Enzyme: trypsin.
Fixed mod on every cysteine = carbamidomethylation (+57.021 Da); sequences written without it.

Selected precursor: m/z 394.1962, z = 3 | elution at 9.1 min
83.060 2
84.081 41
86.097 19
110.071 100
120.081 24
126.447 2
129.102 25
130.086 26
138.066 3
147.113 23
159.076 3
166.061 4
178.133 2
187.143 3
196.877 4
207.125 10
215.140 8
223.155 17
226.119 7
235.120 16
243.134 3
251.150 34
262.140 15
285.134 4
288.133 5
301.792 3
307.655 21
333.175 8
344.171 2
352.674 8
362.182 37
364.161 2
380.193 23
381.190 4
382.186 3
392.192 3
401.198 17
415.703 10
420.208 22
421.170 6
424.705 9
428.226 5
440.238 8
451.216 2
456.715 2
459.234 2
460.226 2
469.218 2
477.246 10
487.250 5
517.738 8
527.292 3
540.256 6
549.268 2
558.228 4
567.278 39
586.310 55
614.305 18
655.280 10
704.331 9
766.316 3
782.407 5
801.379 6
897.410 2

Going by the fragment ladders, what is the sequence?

From precursor m/z 394.1962 and charge 3+, the neutral mass comes to 1179.567 Da.

Beginning at water plus a proton (19.018), read the y ions from the C-terminus:
y1 147.113: +128.095 = K
y2 262.140: +115.027 = D
y3 333.175: +71.035 = A
y4 420.208: +87.033 = S
y5 567.278: +147.070 = F
y6 704.331: +137.053 = H
Interval from the last y ion to the full peptide (MH+): 476.24 = an open gap

From a start of one proton (1.007), the b ions read from the N-terminal end:
b2 251.150: +250.143 = tentatively H + L/I, order unknown
b3 380.193: +129.043 = E
b4 477.246: +97.053 = P
b5 614.305: +137.059 = H

What the steps support is [250.143 Da]EPHFSADK; they leave the rest open.

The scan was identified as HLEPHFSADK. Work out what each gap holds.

Gap 250.143 -> HL (250.143)
Its calculated mass is 1179.567 Da, and the precursor gives 1179.567.

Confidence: 0.99
Peak assignments: 147.113 = y1; 262.140 = y2; 333.175 = y3; 420.208 = y4; 567.278 = y5; 704.331 = y6; 352.674 = y6++; 401.198 = y7++; 251.150 = b2; 380.193 = b3; 477.246 = b4; 614.305 = b5; 307.655 = b5++; 381.190 = b6++; 424.705 = b7++; 460.226 = b8++; 517.738 = b9++; 129.102 = y1-H2O; 130.086 = y1-NH3; 549.268 = y5-H2O; 392.192 = y7-H2O++; 456.715 = y8-H2O++; 362.182 = b3-H2O; 459.234 = b4-H2O; 415.703 = b7-H2O++; 451.216 = b8-H2O++; 223.155 = a2; 586.310 = a5; 159.076 = internal-SA; 207.125 = internal-PH-CO; 215.140 = internal-LE-CO; 235.120 = internal-PH; 243.134 = internal-LE; 285.134 = internal-HF; 364.161 = internal-EPH; 382.186 = internal-PHF; 421.170 = internal-FSAD; 469.218 = internal-PHFS; 540.256 = internal-PHFSA; 655.280 = internal-PHFSAD; 84.081 = K-NH3 immonium; 86.097 = L/I immonium; 110.071 = H immonium; 120.081 = F immonium